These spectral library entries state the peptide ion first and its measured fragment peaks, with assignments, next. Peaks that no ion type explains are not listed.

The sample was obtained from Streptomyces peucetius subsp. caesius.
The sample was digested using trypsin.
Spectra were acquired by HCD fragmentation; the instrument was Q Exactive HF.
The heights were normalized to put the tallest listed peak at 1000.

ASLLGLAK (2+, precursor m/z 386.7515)
(60.045,43) [S immonium]
(84.081,90) [K-NH3 immonium]
(86.097,1000) [L/I immonium]
(129.102,131) [y1-H2O]
(130.086,66) [y1-NH3]
(131.082,243) [a2]
(141.066,18) [b2-H2O]
(143.118,55) [internal LG-CO]
(147.113,133) [y1]
(157.134,32) [internal LA-CO]
(159.077,158) [b2]
(171.113,71) [internal LG]
(185.128,27) [internal LA]
(199.181,94) [internal LL-CO]
(200.140,52) [y2-H2O]
(201.124,105) [y2-NH3]
(218.150,215) [y2]
(227.176,44) [internal LL]
(242.150,70) [internal GLA]
(254.150,130) [b3-H2O]
(272.162,38) [b3]
(284.198,120) [internal LLG]
(331.235,44) [y3]
(355.234,49) [internal LGLA]
(371.228,27) [y4-NH3]
(501.340,245) [y5]
(614.427,94) [y6]
(701.456,48) [y7]
Certainty: very strong